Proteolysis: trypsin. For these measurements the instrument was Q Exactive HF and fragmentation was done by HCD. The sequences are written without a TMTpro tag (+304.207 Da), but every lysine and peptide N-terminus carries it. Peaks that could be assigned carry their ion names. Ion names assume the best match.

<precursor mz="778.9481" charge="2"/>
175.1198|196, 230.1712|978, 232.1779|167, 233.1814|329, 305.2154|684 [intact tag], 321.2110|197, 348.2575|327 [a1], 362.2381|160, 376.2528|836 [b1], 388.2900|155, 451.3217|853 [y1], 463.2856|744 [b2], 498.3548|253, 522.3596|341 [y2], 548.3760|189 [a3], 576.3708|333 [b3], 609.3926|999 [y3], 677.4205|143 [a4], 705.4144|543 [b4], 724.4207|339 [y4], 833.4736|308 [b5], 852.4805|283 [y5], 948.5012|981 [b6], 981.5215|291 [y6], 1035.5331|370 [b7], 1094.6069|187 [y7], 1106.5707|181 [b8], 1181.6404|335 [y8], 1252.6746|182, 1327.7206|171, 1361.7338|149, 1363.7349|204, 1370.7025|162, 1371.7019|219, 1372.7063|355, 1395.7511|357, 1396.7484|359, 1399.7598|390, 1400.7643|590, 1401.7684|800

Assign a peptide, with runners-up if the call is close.
ASLEQDSAK [very high]

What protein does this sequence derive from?
Early endosome antigen 1 (Eea1, Q8BL66), residues 1085 to 1093.

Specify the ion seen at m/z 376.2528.
For m/z 376.2528, the assignment is b1: the first residue (A), charge 1+.

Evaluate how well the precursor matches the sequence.
theoretical_mz=778.9424; error=+7.3 ppm.

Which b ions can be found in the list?
b1, b2, b3, b4, b5, b6, b7 and b8.